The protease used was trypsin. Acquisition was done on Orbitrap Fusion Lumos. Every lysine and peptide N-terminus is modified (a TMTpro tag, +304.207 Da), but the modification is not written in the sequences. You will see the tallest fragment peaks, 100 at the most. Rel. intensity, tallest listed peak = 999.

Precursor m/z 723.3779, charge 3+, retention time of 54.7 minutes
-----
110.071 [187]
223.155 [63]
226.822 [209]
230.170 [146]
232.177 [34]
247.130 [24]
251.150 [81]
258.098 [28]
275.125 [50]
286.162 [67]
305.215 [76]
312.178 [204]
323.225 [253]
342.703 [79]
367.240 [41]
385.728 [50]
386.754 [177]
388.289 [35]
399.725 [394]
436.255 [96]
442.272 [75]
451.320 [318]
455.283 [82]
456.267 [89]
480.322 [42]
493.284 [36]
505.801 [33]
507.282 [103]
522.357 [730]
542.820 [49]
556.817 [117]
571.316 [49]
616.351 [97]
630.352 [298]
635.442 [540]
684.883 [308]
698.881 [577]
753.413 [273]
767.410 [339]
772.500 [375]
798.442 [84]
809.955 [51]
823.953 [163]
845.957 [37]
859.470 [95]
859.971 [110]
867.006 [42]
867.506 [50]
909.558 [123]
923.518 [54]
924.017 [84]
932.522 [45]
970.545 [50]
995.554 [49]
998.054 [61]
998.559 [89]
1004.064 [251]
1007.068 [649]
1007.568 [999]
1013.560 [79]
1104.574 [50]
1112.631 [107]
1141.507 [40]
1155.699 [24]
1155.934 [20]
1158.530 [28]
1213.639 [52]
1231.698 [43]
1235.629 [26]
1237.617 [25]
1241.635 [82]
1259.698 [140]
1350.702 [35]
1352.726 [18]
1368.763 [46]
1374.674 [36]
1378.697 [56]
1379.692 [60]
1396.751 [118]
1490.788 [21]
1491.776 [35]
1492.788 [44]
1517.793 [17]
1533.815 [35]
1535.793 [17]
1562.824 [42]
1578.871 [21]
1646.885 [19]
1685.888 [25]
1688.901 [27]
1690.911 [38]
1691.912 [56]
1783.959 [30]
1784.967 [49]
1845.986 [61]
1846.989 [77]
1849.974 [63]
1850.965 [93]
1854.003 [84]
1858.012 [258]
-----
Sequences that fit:
- HELNIVQNNEFVDHR: fairly confident
Elemental formula: C88[13C]7H147N27[15N]2O29
Calculated monoisotopic mass: 2167.1095 Da
Matched intensity: 12%
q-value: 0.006
Stretches of unproven order: Q7-D13, H14-R15
Peak assignments:
110.071 Imm-H
286.162 b2++
305.215 intact tag
312.178 y2
342.703 b3++
399.725 b4++
442.272 b1
456.267 b5++
505.801 b6++
571.316 b2
798.442 b4
1141.507 y9-NH3
1158.530 y9